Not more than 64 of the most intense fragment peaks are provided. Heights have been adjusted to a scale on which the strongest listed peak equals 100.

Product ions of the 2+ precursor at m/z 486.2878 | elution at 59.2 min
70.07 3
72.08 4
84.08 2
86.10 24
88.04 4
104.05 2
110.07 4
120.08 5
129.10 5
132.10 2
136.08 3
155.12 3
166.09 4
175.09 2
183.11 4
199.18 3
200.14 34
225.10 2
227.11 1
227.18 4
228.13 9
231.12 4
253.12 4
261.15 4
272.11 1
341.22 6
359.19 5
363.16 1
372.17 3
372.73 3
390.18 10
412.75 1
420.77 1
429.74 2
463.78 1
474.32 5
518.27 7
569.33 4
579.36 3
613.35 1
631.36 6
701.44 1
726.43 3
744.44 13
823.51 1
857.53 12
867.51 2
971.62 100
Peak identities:
84.08	immonium K-NH3
86.10	immonium L/I
110.07	immonium H
120.08	immonium F
166.09	y1
199.18	internal-LL-CO
200.14	a2
225.10	internal-HS
227.18	internal-LL
228.13	b2
253.12	y2
341.22	b3
372.17	y3-H2O
372.73	y6 2+
390.18	y3
518.27	y4
613.35	y5-H2O
631.36	y5
701.44	b6-H2O
726.43	y6-H2O
744.44	y6
857.53	y7
Peptide: NLLIKHSF
Est. probability: 0.99
Cleavages seen: 7 of 7 | Neutral mass: 970.561 Da

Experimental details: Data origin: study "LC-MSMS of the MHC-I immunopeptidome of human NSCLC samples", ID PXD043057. The origin of the sample is Homo sapiens. Recorded for this sample: material: lung tumor tissue; clinical group: non-small cell lung carcinoma; extract: MHC class I immunoprecipitation (W6/32), eluted peptides. Enzyme: none (no digestion step). MS instrument: orbitrap.